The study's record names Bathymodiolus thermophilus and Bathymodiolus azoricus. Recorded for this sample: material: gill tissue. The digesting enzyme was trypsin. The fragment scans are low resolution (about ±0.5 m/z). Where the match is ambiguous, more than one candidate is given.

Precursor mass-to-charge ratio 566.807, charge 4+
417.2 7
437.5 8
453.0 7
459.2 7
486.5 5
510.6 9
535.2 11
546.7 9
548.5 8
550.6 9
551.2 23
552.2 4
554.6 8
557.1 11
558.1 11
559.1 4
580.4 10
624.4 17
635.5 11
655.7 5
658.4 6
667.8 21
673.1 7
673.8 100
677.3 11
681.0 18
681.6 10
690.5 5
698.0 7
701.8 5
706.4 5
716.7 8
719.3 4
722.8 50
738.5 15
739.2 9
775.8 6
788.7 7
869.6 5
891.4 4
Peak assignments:
mz,ion
548.5,y5
677.3,y6 +E
891.4,y8 +TL
624.4,y11 2+ +IDK
681.0,y12 2+ +L
673.8,y18 3+
722.8,y19 3+ +M[Oxidation]
690.5,b6
557.1,b10-H2O 2+
What it could be:
1. VM[Oxidation]DSLKVDLIDKTLEQTTAK 99%
PTMs: oxidation on M2 | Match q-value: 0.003 | Precursor neutral mass: 2263.199 Da | Order not fixed by the main ion series: D3-K6, V7-D8, I10-K12, T13-L14, Q16-K20